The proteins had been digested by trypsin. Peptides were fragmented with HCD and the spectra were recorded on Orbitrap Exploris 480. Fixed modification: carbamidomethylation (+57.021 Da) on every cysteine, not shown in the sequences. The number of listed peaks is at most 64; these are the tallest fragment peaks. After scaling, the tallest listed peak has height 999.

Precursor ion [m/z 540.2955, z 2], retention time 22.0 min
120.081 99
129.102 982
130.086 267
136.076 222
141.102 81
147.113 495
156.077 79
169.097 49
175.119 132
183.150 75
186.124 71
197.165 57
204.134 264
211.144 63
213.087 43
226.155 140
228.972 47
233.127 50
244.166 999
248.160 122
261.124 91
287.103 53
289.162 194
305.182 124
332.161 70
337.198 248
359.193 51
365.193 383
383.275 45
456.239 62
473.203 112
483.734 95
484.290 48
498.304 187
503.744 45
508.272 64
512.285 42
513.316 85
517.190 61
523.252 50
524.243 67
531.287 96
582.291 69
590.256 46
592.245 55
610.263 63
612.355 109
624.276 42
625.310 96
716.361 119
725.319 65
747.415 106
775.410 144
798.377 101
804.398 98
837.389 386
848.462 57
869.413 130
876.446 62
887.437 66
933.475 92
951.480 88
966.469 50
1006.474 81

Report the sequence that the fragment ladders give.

In neutral form, the 2+ precursor at m/z 540.2955 has a mass of 1078.576 Da.

y ladder, starting at 19.018 for water plus a proton, read from the C-terminus:
y1 147.113: +128.095 = K
y2 204.134: +57.021 = G
y3 305.182: +101.048 = T
y? 582.291: +277.109 = possibly N + Y (order not shown)
Spacing between the final y ion and MH+: 497.29 = a gap of unknown composition

Stepping through the b ions from the N-terminus, beginning from a proton (1.007):
b? 383.275: +382.268 = a gap of unknown composition
b? 498.304: +115.029 = D
b? 612.355: +114.051 = maybe N, or G + G
b? 775.410: +163.055 = Y
b? 876.446: +101.036 = T
b? 933.475: +57.029 = G
Taking water and the last b ion from MH+ leaves 128.10 = K

What the steps support is <gap 382.268>D<gap 114.051>YTGK; they leave the rest open.

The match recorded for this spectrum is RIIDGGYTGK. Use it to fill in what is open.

382.268 Da is RII, whose residues add up to 382.269.
114.051 Da is GG, whose residues add up to 114.043.
Calculated mass 1078.577 Da; observed 1078.576 Da.

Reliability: almost certain
Fragment matches: {"y1-H2O+": 129.102, "y1-NH3+": 130.086, "immonium Y": 136.076, "y1+": 147.113, "y2-H2O+": 186.124, "y2+": 204.134, "y3+": 305.182, "b3+": 383.275, "b4+": 498.304, "precursor-H2O++": 531.287, "y6+": 582.291, "b6+": 612.355, "a7+": 747.415, "b7+": 775.410, "a8+": 848.462, "b8+": 876.446, "b9+": 933.475}
Apparently also in the isolation window: GGIHPYPDPK, charge 2, m/z 540.78; its peaks: y2+ 244.166, y3+ 359.193, b4+ 365.193, b6+ 625.310, y6+ 716.361, b8+ 837.389